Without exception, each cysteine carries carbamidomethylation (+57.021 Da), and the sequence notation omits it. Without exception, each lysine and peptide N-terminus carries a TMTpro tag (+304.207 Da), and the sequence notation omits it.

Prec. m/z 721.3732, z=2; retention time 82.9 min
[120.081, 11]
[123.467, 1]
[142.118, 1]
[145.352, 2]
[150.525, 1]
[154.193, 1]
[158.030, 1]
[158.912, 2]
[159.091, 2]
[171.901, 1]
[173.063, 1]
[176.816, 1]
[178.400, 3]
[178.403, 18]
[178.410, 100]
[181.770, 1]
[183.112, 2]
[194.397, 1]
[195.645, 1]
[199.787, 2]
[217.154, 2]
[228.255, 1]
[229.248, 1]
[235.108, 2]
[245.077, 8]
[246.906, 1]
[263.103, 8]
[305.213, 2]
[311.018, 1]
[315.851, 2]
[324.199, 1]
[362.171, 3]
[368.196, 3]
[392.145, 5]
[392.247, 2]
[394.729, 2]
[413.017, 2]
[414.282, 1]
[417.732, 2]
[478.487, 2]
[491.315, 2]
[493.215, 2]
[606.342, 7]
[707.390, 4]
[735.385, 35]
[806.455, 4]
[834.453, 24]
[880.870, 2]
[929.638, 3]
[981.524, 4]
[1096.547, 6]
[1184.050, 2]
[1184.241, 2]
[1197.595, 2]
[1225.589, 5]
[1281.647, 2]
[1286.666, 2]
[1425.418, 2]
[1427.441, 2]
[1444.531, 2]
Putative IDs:
- SVDEVFDEVV	confident, 99%
PTMs: only the fixed ones | Elemental formula: C58[13C]7H101N11[15N]2O23 | Matched intensity: 36% | Order not fixed by the main ion series: none
What each peak is:
- 217.154: y2
- 392.247: b1
- 491.315: b2
- 606.342: b3
- 735.385: b4
- 834.453: b5
- 981.524: b6
- 1096.547: b7
- 1225.589: b8
- 707.390: a4
- 806.455: a5
- 1197.595: a8
- 362.171: int VFD
- 392.145: int FDE
- 120.081: imm. F
- 305.213: whole tag

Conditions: Material from Homo sapiens was analysed. Sample conditions: strain: HCT116; material: cell lysate; extract: soluble fraction after 48-58 °C heat gradient; multiplexed treatments: water control, O-acetyl-ADP-ribose, ADP-ribose, nicotinamide, NAD, AMP (1 mM each). The peptides come from proteins digested with trypsin. Which instrument and fragmentation? Orbitrap Fusion Lumos and HCD.